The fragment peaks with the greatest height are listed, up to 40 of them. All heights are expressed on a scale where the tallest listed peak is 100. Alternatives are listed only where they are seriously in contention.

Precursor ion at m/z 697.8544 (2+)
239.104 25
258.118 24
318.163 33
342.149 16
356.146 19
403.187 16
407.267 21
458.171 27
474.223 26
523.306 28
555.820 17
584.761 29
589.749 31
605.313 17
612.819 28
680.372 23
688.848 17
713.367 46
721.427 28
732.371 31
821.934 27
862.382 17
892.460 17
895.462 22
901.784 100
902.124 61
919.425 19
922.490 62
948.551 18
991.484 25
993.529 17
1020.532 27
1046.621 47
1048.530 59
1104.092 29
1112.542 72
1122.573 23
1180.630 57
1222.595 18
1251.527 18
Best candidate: TATEAGLFYFFK
Estimated confidence: 0.90
Molecular formula: C69H95N13O18
Theoretical neutral mass: 1393.6918 Da
Precursor mass error: +1.8 ppm
Backbone bonds with an ion: 3 of 11
From protein: Uncharacterized protein (Fjoh_1439, A5FJZ9)
Position in protein: 123-134
Residues the ladder does not order: T1-A2, T3-E4, G6-K12
Matched peaks: y10 (1222.595), b4 (403.187), b5 +A (474.223), parent-H2O²⁺ (688.848)

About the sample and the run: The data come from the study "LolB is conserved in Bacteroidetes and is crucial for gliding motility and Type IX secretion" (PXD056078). The sample analysed here came from Flavobacterium johnsoniae. Outer membrane fractions of Flavobacterium johnsoniae wild type and lolA1 or lolB1 deletion strains grown in rich CYE medium were compared by label-free proteomics. The aim was to see which outer membrane proteins and lipoproteins, especially gliding and Type IX secretion components, depend on LolA1 and LolB1. The proteins were cleaved with trypsin. The experiment used timsTOF Pro as its mass spectrometer.